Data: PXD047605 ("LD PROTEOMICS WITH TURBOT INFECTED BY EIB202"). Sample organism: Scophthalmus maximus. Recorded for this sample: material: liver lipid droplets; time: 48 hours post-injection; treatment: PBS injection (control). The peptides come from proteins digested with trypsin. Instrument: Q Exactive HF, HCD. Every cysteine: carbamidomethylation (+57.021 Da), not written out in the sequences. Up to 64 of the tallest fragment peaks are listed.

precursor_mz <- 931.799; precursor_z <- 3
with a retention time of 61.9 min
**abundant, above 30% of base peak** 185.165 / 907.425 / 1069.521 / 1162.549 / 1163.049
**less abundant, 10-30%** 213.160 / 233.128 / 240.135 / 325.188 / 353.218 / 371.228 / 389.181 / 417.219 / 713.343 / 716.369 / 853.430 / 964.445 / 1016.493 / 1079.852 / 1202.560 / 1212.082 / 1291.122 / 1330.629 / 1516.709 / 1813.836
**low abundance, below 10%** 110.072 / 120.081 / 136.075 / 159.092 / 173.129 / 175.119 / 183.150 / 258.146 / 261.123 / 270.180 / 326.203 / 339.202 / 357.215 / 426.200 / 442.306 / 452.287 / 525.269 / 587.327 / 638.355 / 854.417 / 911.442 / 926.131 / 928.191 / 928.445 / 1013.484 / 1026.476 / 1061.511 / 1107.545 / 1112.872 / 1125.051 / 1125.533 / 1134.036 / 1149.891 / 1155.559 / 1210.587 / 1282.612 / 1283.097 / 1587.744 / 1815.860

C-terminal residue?
Arginine [R].

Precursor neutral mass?
In daltons, 2792.375, from (m/z − 1.00728) × 3.

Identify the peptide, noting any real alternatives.
IVGTVGEPINPEAWQWYHEAVGQGR
Probability correct: 99%
Also possible: n/a

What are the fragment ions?
110.07,immonium H
136.08,immonium Y
159.09,immonium W
175.12,y1
185.17,a2
213.16,b2
240.14,int. VGT-18
258.15,int. VGT
270.18,b3
325.19,int. PIN
353.22,b4-18
357.22,int. VGTV
371.23,b4
417.22,y4
452.29,b5-18
587.33,y6
638.36,b7-18
716.37,y7
853.43,y8
907.43,y15^2
926.13,precursor-17^3
964.45,y16^2
1016.49,y9
1069.52,y18^2
1125.53,y19-17^2
1134.04,y19^2
1162.55,y20^2
1163.05,y20^2 iso1
1202.56,y10
1212.08,y21^2
1282.61,y23-17^2
1291.12,y23^2
1330.63,y11
1516.71,y12
1587.74,y13
1813.84,y15